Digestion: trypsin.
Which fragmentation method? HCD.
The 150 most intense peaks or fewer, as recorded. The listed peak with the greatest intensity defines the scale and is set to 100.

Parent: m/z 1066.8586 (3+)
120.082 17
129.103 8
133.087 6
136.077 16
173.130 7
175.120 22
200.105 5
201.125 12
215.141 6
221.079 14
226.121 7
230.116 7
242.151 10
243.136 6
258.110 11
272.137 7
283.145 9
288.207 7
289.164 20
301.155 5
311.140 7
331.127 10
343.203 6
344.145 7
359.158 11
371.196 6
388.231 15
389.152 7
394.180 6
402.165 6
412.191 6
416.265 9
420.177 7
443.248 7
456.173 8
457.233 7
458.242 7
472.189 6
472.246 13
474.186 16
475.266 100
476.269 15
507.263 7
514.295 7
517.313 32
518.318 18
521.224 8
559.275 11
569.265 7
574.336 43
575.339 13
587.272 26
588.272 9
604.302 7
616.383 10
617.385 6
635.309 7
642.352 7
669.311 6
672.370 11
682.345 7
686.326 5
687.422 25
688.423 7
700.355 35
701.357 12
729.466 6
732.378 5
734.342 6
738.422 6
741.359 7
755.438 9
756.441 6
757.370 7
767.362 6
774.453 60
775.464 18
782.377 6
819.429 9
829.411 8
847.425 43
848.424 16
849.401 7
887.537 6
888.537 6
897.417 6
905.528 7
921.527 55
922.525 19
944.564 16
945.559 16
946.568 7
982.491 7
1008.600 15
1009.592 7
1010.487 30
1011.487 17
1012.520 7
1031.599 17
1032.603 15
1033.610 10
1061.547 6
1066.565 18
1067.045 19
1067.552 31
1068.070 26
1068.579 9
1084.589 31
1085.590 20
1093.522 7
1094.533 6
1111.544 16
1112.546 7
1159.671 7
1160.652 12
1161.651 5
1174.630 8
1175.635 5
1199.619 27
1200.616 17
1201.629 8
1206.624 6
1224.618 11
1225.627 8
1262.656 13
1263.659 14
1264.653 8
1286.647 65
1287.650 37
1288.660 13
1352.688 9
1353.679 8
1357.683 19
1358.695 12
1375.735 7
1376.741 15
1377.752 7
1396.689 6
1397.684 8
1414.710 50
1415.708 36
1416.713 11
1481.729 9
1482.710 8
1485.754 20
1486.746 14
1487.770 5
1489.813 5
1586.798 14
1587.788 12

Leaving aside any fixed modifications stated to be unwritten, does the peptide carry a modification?
No.

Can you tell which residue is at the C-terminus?
Arginine [R].

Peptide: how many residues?
28 residues in total.

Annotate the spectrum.
120.082 imm(F), 136.077 imm(Y), 173.130 int. SL-CO, 175.120 y1, 200.105 int. AGA, 201.125 int. SL, 215.141 int. TL, 226.121 b2-H2O, 230.116 int. TAG, 242.151 int. LQ, 258.110 int. QE, 272.137 y2-NH3, 283.145 int. FY-CO, 289.164 y2, 301.155 int. SVN, 311.140 int. FY, 331.127 int. GASD, 343.203 int. TLQ, 344.145 int. DDI, 359.158 b3, 371.196 int. LQE, 388.231 y3, 389.152 int. QEM, 394.180 int. FYT-H2O, 412.191 int. FYT, 456.173 b4-H2O, 457.233 int. DDIL, 458.242 y4-NH3, 472.246 int. KDDI, 474.186 b4, 475.266 y4, 476.269 y4 isotope, 559.275 a5, 569.265 b5-H2O, 574.336 y5, 575.339 y5 isotope, 587.272 b5, 588.272 b5 isotope, 604.302 b10-NH3²⁺, 635.309 y11-NH3²⁺, 682.345 b6-H2O, 687.422 y6, 688.423 y6 isotope, 700.355 b6, 701.357 b6 isotope, 741.359 b12²⁺, 774.453 y7, 819.429 a7, 829.411 b7-H2O, 847.425 b7, 848.424 b7 isotope, 921.527 y8, 922.525 y8 isotope, 982.491 a8, 1010.487 b8, 1011.487 b8 isotope, 1084.589 y9, 1085.590 y9 isotope, 1093.522 b9-H2O, 1094.533 b9-H2O isotope, 1111.544 b9, 1112.546 b9 isotope, 1199.619 y10, 1200.616 y10 isotope, 1201.629 y10 2nd isotope, 1206.624 b10-H2O, 1224.618 b10, 1225.627 b10 isotope, 1286.647 y11, 1287.650 y11 isotope, 1288.660 y11 2nd isotope, 1352.688 b11, 1357.683 y12, 1358.695 y12 isotope, 1396.689 y13-H2O, 1397.684 y13-NH3, 1414.710 y13, 1415.708 y13 isotope, 1416.713 y13 2nd isotope, 1481.729 b12, 1485.754 y14, 1486.746 y14 isotope, 1586.798 y15, 1587.788 y15 isotope

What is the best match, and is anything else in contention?
DKDDILFYTLQEMTAGASDYFSLVSVNR (0.99)

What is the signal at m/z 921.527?
The ion y8 accounts for m/z 921.527: the last 8 residues (FSLVSVNR), charge 1+.